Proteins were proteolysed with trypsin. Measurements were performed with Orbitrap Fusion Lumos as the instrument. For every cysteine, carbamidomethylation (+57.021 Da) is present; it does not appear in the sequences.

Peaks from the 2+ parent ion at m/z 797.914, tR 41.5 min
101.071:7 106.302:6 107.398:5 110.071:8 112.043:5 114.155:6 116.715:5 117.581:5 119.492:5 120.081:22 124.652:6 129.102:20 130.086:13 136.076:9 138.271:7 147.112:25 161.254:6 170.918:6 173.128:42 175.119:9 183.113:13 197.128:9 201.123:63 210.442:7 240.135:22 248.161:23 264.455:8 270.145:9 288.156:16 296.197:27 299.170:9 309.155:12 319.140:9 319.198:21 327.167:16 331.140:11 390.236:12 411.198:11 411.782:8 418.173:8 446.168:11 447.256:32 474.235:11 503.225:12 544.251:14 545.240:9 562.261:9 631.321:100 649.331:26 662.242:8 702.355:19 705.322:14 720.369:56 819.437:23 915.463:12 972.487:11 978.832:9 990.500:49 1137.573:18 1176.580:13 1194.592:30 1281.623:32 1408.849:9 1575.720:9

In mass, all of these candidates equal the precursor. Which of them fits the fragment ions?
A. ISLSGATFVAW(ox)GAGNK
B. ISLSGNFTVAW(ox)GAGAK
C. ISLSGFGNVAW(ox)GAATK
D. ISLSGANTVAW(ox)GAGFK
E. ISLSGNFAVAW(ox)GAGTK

C; ISLSGFGNVAW(ox)GAATK.

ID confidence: 90%
Fragment assignments: 631.321 y6-H2O | 201.123 b2 | 720.369 y7 | 990.500 y10 | 173.128 a2 | 447.256 y5 | 1281.623 y13 | 1194.592 y12 | 296.197 b3-H2O | 649.331 y6 | 147.112 y1 | 819.437 y8 | 248.161 y2 | 120.081 Imm-F | 319.198 y3 | 129.102 y1-H2O | 702.355 y7-H2O | 1137.573 y11 | 288.156 internal SLS | 130.086 y1-NH3 | 183.113 b2-H2O | 1176.580 y12-H2O | 390.236 y4 | 915.463 y9-H2O | 331.140 internal AW(ox)G | 972.487 y10-H2O | 270.145 internal SLS-H2O | 319.140 internal FGN